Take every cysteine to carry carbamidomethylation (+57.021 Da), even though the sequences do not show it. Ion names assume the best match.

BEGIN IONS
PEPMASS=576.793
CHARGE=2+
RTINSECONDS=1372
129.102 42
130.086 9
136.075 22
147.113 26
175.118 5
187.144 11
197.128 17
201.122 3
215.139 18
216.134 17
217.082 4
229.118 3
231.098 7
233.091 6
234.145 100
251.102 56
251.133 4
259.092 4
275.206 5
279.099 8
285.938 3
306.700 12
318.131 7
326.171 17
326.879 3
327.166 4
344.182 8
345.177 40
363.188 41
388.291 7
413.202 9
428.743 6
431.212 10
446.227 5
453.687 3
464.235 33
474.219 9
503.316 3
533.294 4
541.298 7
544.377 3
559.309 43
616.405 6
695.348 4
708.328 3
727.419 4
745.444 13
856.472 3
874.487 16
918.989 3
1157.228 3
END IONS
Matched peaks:
m/z 147.113: y1
m/z 275.206: y2
m/z 388.291: y3
m/z 503.316: y4
m/z 616.405: y5
m/z 745.444: y6
m/z 874.487: y7
m/z 279.099: b2
m/z 129.102: y1-H2O
m/z 130.086: y1-NH3
m/z 856.472: y7-H2O
m/z 428.743: y7-H2O^2+
m/z 251.102: a2
m/z 136.075: imm. Y
Best hit: DYEELDLKK
Posterior probability: 99%
Next best: none close
Monoisotopic mass: 1151.5710 Da
Observed mass: 1151.571 Da
Order not fixed by the main ion series: D1-Y2

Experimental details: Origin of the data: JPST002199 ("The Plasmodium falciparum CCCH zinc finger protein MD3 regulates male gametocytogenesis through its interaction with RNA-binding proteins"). Sample conditions: organism: Plasmodium falciparum. Proteins were digested with trypsin. Which fragmentation method? HCD.